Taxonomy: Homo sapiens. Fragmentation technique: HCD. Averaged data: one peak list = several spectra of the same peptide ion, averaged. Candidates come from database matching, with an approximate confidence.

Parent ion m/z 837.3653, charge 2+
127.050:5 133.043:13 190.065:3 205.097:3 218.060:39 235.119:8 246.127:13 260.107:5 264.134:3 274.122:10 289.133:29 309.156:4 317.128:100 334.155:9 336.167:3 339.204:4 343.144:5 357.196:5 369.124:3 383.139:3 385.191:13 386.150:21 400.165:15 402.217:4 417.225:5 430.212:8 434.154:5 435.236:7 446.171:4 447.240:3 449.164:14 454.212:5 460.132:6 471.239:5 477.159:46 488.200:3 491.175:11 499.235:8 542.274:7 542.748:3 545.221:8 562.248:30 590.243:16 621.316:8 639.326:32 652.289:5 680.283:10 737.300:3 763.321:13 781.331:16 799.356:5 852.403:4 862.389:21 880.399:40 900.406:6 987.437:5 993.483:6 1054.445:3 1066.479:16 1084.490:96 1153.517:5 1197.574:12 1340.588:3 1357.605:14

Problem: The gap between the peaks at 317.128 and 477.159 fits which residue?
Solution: The residue matching the gap of 160.031 is cysteine (C) with carbamidomethylation, residue mass 160.031.

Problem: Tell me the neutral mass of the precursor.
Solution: (m/z − 1.00728) × 2 = 1672.716 Da.

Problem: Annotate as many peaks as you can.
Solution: 205.097 = y1 +W, 542.274 = y4 +HTV, 639.326 = y5 +P, 799.356 = y6 +C[+57.0215], 900.406 = y7 +T, 987.437 = y8 +S, 1084.490 = y9 +P, 542.748 = y9++, 1197.574 = y10 +L, 1357.605 = y11 +C[+57.0215], 218.060 = b2 +C[+57.0215]G, 317.128 = b3 +V, 477.159 = b4 +C[+57.0215], 590.243 = b5 +L, 621.316 = y5-H2O, 1066.479 = y9-H2O, 133.043 = a1, 190.065 = a2, 289.133 = a3, 449.164 = a4, 562.248 = a5, 235.119 = internal PH, 246.127 = internal C[+57.0215]L-CO, 260.107 = internal VC[+57.0215], 274.122 = internal C[+57.0215]L, 336.167 = internal PHT, 430.212 = internal GVC[+57.0215]L, 435.236 = internal PHTV, 446.171 = internal PSTC[+57.0215], 680.283 = internal PSTC[+57.0215]PH

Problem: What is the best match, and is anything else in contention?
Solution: C[+57.0215]GVC[+57.0215]LPSTC[+57.0215]PHTVW
Assignment confidence: 99%

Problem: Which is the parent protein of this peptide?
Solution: Keratin-associated protein 3-2 (KRTAP3-2, Q9BYR7), residues 28 to 41; number of other genes with the same peptide: 1.